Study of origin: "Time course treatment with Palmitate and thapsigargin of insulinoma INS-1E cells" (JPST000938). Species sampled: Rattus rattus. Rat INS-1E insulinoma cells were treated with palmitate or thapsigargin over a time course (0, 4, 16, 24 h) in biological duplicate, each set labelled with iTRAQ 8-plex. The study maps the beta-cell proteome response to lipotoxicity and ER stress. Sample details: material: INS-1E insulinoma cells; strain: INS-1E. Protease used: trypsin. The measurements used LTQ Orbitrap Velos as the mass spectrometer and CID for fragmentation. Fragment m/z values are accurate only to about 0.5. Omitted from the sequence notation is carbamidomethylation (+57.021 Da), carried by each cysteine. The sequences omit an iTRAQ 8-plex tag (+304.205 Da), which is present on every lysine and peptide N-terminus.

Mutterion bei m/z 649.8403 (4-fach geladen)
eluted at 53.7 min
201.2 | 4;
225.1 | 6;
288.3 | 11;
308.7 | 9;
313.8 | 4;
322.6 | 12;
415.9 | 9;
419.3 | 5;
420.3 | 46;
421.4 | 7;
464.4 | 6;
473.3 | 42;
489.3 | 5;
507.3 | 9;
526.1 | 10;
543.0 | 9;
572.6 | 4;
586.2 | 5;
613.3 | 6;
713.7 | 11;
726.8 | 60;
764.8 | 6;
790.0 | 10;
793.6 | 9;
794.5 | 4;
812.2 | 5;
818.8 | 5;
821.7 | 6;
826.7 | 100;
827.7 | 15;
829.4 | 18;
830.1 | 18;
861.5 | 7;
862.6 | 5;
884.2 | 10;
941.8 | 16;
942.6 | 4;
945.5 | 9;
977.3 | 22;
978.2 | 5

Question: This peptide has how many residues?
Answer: 17 residues long.

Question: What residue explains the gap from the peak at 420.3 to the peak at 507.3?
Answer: Delta = 87.0; match: serine (S) (residue mass 87.0).

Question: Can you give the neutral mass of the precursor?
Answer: From (m/z − 1.00728) × 4 we get 2595.332 Da.

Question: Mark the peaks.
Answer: 793.6 y6 | 713.7 y9 2+ +SIK | 826.7 y11 2+ +PE | 884.2 y12 2+ +D | 941.8 y13 2+ +D | 977.3 y14 2+ +A | 726.8 y16 3+ +SH | 420.3 b1 +D | 507.3 b2 +S | 415.9 b5 2+ +HAD | 945.5 b6 +D | 473.3 b6 2+ | 586.2 b8 2+ +PE | 489.3 b2-H2O | 322.6 b3 2+ or y2 | 421.4 b1 isotope | 794.5 y6 isotope

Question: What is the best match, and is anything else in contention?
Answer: DSHADDPESIKTQELFR
Certainty: 99%

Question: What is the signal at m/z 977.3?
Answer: The ion observed at m/z 977.3 is y14 2+. It represents the last 14 residues (ADDPESIKTQELFR), charge 2+.

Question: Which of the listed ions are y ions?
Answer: y6, y9, y11, y12, y13, y14 and y16.

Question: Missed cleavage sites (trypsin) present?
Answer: 1: after K11.

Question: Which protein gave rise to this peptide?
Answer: Eukaryotic translation initiation factor 4 gamma, 3 (Eif4g3, A0A8I6A378, Rattus norvegicus), residues 925 to 941 (other genes whose proteins hold it: 1).